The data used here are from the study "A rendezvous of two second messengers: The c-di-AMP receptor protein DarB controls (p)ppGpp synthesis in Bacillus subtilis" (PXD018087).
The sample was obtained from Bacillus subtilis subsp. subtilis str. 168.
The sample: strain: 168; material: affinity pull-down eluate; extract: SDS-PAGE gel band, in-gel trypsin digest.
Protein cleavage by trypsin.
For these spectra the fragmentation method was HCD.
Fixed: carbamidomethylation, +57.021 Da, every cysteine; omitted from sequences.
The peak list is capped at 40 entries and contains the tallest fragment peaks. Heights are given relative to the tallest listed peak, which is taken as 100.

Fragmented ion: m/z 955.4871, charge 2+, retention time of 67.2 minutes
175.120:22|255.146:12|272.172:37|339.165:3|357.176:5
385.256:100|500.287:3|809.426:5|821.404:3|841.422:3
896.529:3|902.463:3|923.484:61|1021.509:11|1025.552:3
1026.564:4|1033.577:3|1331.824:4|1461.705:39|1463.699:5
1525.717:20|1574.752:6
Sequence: LDQITVEEVM[Oxidation]LTDIPR and a sodium ion in place of a proton (+21.982 Da), position not fixed by the fragments (0.40); something else (0.60)
Neutral mass: 1908.960 Da
Identified fragments: y1 175.120; y2 272.172; y3 385.256; y4 500.287; y14^2 841.422; b3 357.176; b7 821.404; b13 1525.717; y2-NH3 255.146; y14-CH4SO^2 809.426; b3-H2O 339.165; b13-CH4SO 1461.705; precursor-CH4SO^2 923.484